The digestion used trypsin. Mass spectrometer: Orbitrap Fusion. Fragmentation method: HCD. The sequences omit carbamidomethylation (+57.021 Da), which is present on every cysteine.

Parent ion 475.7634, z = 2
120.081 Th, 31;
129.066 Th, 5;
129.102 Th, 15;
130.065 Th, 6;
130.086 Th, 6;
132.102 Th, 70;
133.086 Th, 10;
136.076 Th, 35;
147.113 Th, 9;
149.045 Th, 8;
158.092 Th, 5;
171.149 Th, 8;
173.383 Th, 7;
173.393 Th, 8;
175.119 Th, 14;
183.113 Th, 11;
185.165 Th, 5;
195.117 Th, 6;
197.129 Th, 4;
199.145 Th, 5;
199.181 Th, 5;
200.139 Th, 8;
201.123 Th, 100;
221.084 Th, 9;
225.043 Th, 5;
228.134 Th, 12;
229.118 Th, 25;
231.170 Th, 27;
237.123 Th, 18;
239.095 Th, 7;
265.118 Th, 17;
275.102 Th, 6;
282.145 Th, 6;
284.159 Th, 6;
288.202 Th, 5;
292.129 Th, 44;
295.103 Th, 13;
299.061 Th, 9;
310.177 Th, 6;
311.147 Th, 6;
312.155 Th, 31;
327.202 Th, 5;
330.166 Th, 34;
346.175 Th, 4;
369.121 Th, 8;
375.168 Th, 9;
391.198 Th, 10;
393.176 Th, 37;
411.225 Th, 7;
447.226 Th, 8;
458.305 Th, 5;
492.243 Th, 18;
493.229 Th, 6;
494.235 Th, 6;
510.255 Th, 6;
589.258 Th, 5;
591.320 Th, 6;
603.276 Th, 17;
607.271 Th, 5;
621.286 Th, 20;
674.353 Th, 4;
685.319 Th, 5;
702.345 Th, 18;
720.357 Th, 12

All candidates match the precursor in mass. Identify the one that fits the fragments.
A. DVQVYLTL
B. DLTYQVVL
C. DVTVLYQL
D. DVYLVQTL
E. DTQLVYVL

Option B: DLTYQVVL. Count of matched b and y ions: 1 for A, 7 for B, 1 for C, 1 for D and 3 for E.

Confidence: near certain, 99%
Peak annotations: y1+ (132.102), y2+ (231.170), b2+ (229.118), b3+ (330.166), b4+ (493.229), b5+ (621.286), b6+ (720.357), b3-H2O+ (312.155), b5-H2O+ (603.276), b6-H2O+ (702.345), a2+ (201.123), int. VV-CO (171.149), int. VV (199.145), int. QV-CO (200.139), int. QV (228.134), int. TY-CO (237.123), int. TY (265.118), int. YQ (292.129), int. QVV (327.202), int. TYQ-H2O (375.168), int. YQV (391.198), int. TYQ (393.176), int. TYQV (492.243), Imm-Y (136.076)